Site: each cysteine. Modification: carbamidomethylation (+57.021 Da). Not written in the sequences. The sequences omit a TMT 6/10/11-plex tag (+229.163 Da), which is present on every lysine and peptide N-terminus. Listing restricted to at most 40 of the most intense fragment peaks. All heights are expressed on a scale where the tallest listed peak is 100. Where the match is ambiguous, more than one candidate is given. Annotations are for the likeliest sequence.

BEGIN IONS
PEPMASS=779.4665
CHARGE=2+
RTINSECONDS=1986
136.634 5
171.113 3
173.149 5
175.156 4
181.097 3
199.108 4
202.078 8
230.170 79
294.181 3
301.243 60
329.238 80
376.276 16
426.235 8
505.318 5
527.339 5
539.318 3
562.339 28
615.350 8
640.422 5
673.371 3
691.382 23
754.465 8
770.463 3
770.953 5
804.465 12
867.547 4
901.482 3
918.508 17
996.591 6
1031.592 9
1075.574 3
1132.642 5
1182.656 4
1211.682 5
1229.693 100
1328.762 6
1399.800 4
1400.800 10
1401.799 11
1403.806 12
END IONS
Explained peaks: 1229.693 -> y9, 329.238 -> b1, 230.170 -> tag ion, 301.243 -> a1, 562.339 -> y3, 691.382 -> y4, 918.508 -> y6, 376.276 -> y1, 804.465 -> y5, 1031.592 -> y7, 615.350 -> y9^2+, 754.465 -> b5, 426.235 -> int PTLN, 996.591 -> b7, 1132.642 -> y8, 1211.682 -> y9-H2O, 527.339 -> b3, 770.953 -> p-NH3^2+, 505.318 -> y2, 640.422 -> b4, 867.547 -> b6, 199.108 -> int PT, 1182.656 -> b9, 673.371 -> y4-H2O, 181.097 -> int PT-H2O, 770.463 -> p-H2O^2+, 539.318 -> int PTLNI, 171.113 -> int PT-CO, 901.482 -> y6-NH3
Call: VPTLNIEGEK [99%]
Error: +0.3 ppm; Intensity explained: 88%; Cleavages seen: 9 of 9; From protein: META domain-containing protein (EU348_10335, A0A411DMH5); Position in protein: 50-59; Observed mass: 1556.918 Da

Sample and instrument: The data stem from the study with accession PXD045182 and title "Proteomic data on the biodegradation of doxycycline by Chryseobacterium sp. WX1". Sample: Chryseobacterium sp. P567. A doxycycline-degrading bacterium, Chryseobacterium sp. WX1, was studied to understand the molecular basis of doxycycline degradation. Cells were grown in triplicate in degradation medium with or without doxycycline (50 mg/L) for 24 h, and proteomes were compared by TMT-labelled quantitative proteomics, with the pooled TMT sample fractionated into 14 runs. Experimental condition: strain: WX1; material: cells; time: 24 h; medium: doxycycline degradation medium. Protease: trypsin. The measurements used Orbitrap Exploris 480 as the mass spectrometer and HCD for fragmentation.